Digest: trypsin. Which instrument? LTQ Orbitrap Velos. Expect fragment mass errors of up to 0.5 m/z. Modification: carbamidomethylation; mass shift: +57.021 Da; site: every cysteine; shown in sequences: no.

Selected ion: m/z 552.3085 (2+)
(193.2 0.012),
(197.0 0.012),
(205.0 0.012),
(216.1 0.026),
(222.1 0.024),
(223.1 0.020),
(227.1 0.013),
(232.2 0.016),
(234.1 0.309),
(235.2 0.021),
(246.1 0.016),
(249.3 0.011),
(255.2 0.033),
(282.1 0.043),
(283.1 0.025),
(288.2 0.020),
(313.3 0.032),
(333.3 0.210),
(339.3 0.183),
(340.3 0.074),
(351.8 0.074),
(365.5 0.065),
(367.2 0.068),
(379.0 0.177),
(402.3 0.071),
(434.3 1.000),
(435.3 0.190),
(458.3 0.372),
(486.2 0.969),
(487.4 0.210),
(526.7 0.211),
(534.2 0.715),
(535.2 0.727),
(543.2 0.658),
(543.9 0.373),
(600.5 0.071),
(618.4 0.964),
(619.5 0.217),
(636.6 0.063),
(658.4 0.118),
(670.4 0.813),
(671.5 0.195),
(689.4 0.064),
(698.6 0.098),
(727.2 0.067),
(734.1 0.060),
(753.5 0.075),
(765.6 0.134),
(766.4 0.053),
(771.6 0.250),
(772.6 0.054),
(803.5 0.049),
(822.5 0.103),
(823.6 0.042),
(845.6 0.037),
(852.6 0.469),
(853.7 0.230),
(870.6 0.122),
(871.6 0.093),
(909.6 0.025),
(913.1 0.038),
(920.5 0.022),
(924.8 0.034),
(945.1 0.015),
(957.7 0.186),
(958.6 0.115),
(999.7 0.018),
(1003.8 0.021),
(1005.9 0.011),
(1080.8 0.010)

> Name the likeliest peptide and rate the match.
(pyro)-QGLGFALTVSK
Assignment confidence: 99%
Other contenders: nothing close

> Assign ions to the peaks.
216.1: y2-H2O, 234.1: y2, 282.1: b3, 333.3: y3, 339.3: b4, 434.3: y4, 435.3: y4 isotope, 486.2: b5, 487.4: b5 isotope, 543.2: prec-H2O²⁺, 600.5: y6-H2O, 618.4: y6, 619.5: y6 isotope, 670.4: b7, 671.5: b7 isotope, 753.5: b8-H2O, 765.6: y7, 766.4: y7 isotope, 771.6: b8, 772.6: b8 isotope, 822.5: y8, 823.6: y8 isotope, 852.6: b9-H2O, 853.7: b9-H2O isotope, 870.6: b9, 957.7: b10, 958.6: b10 isotope

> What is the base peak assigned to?
The signal at m/z 434.3 corresponds to y4, namely the last 4 residues (TVSK), charge 1+.

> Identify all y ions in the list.
y2, y3, y4, y6, y7 and y8.